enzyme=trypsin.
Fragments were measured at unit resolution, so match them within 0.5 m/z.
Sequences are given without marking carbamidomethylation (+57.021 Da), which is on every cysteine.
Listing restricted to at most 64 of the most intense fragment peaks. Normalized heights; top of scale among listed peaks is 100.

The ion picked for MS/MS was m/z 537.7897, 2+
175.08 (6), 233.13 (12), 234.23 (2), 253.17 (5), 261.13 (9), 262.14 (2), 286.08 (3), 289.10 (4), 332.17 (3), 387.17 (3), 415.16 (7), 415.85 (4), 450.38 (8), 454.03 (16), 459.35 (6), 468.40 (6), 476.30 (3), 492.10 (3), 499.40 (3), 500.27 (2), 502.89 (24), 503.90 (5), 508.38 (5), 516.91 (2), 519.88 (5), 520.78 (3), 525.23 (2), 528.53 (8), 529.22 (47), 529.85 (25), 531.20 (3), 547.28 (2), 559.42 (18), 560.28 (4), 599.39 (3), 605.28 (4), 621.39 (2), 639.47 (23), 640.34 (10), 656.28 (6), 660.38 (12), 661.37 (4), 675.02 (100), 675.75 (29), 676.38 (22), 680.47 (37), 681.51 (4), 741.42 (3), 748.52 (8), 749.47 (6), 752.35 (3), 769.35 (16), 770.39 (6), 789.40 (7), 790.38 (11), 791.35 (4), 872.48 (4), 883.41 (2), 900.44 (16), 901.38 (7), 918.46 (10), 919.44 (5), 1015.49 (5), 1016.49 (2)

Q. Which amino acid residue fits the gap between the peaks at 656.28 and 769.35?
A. The residue mass of leucine or isoleucine (L/I) is 113.08, which matches the gap of 113.07.

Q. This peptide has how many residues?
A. The peptide is 9 residues long.

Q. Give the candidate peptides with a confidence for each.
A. REELAGLMR
Probability: 0.99
Other possibilities: none close

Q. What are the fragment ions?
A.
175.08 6 y1
233.13 12 ?
234.23 2 ?
253.17 5 ?
261.13 9 ?
262.14 2 ?
286.08 3 b2
289.10 4 y2-NH3
332.17 3 ?
387.17 3 a3
415.16 7 b3
415.85 4 ?
450.38 8 ?
454.03 16 ?
459.35 6 ?
468.40 6 ?
476.30 3 y4
492.10 3 ?
499.40 3 ?
500.27 2 ?
502.89 24 ?
503.90 5 ?
508.38 5 ?
516.91 2 ?
519.88 5 ?
520.78 3 ?
525.23 2 ?
528.53 8 ?
529.22 47 parent-H2O^2
529.85 25 ?
531.20 3 ?
547.28 2 y5
559.42 18 ?
560.28 4 ?
599.39 3 b5
605.28 4 ?
621.39 2 ?
639.47 23 ?
640.34 10 ?
656.28 6 b6
660.38 12 y6
661.37 4 y6 M+1
675.02 100 ?
675.75 29 ?
676.38 22 ?
680.47 37 ?
681.51 4 ?
741.42 3 a7
748.52 8 ?
749.47 6 ?
752.35 3 b7-NH3
769.35 16 b7
770.39 6 b7 M+1
789.40 7 y7
790.38 11 ?
791.35 4 ?
872.48 4 a8
883.41 2 b8-NH3
900.44 16 b8
901.38 7 ?
918.46 10 y8
919.44 5 y8 M+1
1015.49 5 ?
1016.49 2 ?

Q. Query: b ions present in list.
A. b2, b3, b5, b6, b7 and b8.

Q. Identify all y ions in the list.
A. y1, y4, y5, y6, y7 and y8.

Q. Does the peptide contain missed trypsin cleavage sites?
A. The enzyme failed to cut after R1, giving a count of 1.

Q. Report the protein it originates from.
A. 60S ribosomal protein L36 (CHLRE_12g484050v5, A8JHU2), residues 86 to 94.